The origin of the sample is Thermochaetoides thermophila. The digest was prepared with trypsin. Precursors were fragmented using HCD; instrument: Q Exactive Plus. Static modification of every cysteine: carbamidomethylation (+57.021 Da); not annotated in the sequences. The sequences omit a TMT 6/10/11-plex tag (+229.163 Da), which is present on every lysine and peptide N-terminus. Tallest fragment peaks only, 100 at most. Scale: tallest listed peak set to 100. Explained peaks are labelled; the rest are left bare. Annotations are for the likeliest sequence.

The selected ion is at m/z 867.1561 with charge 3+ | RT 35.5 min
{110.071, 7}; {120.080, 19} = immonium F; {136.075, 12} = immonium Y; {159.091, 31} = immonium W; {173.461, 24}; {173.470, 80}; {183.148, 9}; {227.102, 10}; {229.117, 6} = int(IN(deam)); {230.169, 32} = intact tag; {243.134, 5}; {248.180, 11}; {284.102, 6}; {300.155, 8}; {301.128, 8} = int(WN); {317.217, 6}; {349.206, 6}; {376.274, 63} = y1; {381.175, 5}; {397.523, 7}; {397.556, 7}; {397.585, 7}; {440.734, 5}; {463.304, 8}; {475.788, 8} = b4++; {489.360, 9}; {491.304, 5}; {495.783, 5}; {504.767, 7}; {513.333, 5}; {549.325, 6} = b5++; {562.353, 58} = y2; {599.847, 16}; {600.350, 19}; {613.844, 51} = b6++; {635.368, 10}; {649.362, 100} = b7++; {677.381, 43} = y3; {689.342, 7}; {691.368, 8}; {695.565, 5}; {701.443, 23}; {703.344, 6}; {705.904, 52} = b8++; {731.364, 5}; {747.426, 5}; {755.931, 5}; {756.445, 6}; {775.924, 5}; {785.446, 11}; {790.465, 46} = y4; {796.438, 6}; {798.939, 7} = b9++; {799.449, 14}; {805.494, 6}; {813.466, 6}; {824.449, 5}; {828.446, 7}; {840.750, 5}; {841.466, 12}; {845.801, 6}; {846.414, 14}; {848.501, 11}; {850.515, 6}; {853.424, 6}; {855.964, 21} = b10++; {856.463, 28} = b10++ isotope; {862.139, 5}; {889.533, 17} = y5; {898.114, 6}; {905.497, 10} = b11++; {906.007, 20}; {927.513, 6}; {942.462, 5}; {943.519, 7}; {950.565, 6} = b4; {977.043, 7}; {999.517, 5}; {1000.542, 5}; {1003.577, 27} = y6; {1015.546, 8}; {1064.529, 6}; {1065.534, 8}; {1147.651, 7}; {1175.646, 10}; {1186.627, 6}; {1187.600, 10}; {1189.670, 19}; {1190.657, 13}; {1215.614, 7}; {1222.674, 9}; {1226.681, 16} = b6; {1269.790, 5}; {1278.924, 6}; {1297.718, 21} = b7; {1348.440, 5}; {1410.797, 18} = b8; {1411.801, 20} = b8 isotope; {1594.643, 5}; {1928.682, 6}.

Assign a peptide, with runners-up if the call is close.
KAEYFEAIWNVIN(deam)WK
Match probability: 99%
Other possibilities: nothing close